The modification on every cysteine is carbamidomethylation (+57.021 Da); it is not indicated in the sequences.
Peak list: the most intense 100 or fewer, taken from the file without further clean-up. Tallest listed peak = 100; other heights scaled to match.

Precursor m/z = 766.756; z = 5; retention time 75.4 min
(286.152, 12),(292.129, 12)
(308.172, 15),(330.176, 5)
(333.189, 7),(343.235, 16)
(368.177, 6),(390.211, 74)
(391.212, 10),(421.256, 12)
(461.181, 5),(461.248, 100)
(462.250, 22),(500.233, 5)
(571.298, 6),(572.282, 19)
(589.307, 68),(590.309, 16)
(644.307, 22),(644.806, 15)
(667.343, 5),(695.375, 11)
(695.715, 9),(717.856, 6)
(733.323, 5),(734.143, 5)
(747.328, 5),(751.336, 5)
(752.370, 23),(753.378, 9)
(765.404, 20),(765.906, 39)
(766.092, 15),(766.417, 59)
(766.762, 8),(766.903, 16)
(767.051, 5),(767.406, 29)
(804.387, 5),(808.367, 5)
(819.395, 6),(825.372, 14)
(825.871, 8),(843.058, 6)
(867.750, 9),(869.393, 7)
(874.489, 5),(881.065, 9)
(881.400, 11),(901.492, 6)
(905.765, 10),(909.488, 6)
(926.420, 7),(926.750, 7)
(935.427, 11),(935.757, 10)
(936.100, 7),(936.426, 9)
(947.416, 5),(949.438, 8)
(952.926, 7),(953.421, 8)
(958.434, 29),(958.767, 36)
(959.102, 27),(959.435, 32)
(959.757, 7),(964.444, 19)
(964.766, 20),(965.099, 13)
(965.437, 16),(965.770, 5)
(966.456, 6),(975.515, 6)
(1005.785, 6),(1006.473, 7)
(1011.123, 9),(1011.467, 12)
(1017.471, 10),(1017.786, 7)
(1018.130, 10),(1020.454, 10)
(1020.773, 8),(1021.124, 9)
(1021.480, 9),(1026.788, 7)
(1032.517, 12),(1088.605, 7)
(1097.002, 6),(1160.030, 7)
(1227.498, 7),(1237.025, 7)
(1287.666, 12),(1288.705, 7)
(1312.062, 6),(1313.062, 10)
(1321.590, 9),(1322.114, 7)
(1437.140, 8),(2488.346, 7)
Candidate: LHGLGPEDEGIYHCAPSAWVQHADYSWYQAGSAR at M+1 - tentative, 45% or LHGLGPEDEGIYHCAPSAWVQ(deam)HADYSWYQAGSAR - tentative, 40%
A deamidated peptide is hard to tell from a heavier isotope of the unmodified one.
What each peak is for the first candidate:
m/z 286.152: y6-H2O²⁺
m/z 292.129: YQ internal
m/z 308.172: b3
m/z 333.189: y3
m/z 368.177: y7-NH3²⁺
m/z 390.211: y4
m/z 391.212: y4 13C
m/z 421.256: b4
m/z 461.248: y5
m/z 462.250: y5 13C
m/z 571.298: y6-H2O
m/z 572.282: y6-NH3
m/z 589.307: y6
m/z 590.309: y6 13C
m/z 747.328: y13-H2O²⁺
m/z 752.370: y7
m/z 753.378: y7 13C
m/z 819.395: b8
m/z 825.372: b15²⁺
m/z 825.871: b15²⁺ 13C
m/z 881.065: b24³⁺
m/z 881.400: b24³⁺ 13C
m/z 935.427: b25³⁺
m/z 935.757: b25³⁺ 13C
m/z 936.100: b25³⁺ 13C2
m/z 936.426: b25³⁺ 13C3
m/z 952.926: b18²⁺
m/z 953.421: b18²⁺ 13C
m/z 964.444: b26³⁺
m/z 1437.140: b26-H2O²⁺

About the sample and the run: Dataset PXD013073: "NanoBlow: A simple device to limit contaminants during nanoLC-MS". In terms of species, the sample is from Mus musculus. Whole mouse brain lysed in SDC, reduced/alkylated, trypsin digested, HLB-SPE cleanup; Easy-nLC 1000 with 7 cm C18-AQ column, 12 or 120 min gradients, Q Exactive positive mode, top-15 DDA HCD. The proteins had been digested by trypsin. Instrument = Q Exactive; fragmentation = HCD.